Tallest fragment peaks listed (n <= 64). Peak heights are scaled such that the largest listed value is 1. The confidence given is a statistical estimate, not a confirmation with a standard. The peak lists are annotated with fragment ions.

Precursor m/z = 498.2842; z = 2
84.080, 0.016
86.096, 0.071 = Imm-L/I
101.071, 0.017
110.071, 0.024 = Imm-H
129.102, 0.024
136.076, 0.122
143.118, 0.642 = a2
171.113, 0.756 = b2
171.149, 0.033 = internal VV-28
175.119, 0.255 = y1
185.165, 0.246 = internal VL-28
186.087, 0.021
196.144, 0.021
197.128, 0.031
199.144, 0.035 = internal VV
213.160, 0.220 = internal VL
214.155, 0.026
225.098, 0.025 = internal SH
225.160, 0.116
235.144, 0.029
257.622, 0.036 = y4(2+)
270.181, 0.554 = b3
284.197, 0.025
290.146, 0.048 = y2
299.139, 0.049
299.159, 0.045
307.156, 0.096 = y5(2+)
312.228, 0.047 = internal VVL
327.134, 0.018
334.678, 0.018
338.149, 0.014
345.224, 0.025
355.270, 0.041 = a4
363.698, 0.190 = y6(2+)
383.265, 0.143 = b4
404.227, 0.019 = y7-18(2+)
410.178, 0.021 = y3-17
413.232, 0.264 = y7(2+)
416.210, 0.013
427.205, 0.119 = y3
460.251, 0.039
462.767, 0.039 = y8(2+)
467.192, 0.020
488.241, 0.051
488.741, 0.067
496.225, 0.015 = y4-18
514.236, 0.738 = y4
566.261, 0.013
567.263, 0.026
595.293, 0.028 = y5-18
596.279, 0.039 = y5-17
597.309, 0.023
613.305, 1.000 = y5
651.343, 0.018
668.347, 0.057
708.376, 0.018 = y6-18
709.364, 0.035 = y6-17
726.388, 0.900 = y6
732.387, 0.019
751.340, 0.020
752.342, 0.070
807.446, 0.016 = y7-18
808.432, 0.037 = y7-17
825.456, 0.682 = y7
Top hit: AVVLVSHDR [0.99]
PTMs: none; Intensity explained: 88%
Probable co-eluting peptide: YYAHDLGR, charge 2, m/z 497.74; its peaks: 327.134 [b2] | 345.224 [y3] | 460.251 [y4] | 597.309 [y5] | 668.347 [y6]

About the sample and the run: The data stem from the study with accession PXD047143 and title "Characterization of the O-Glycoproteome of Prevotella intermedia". Sample species: Prevotella intermedia ATCC 25611 = DSM 20706. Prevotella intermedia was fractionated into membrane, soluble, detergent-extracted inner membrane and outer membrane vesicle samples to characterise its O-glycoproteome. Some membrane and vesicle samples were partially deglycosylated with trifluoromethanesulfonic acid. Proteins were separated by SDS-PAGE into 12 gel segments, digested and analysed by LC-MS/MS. Proteolytic enzyme: trypsin. Tandem mass spectra were obtained on Orbitrap Fusion Lumos.